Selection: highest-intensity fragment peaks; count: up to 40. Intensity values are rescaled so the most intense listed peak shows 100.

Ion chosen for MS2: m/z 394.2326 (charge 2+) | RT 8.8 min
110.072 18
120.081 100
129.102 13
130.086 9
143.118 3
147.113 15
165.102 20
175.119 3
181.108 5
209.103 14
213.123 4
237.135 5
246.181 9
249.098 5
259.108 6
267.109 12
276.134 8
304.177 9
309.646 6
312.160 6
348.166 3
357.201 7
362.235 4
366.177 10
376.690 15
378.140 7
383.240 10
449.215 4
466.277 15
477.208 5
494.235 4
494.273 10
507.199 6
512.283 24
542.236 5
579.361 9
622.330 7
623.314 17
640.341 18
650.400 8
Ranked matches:
* HALPPPR 0.99
Molecular formula: C36H58N12O8 | Calculated monoisotopic mass: 786.4501 Da | Explained intensity: 18% | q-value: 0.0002 | Protein match: Uncharacterized protein (A0A0F7SK67) | Species: Phaffia rhodozyma | Measured neutral mass: 786.451 Da | Residues the ladder does not order: none
Interpreted peaks:
110.072 Imm-H
175.119 y1
181.108 a2
209.103 b2
304.177 b3-H2O
466.277 y4
579.361 y5
650.400 y6

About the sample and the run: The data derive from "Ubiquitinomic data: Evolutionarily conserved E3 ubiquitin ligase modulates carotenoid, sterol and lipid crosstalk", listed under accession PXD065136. Organism of origin: Phaffia rhodozyma. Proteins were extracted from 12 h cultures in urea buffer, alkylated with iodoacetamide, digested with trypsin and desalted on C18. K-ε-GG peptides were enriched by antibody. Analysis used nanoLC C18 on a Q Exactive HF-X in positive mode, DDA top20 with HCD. Proteins were subjected to digestion with trypsin. The measurements used Q Exactive HF-X as the mass spectrometer and HCD for fragmentation.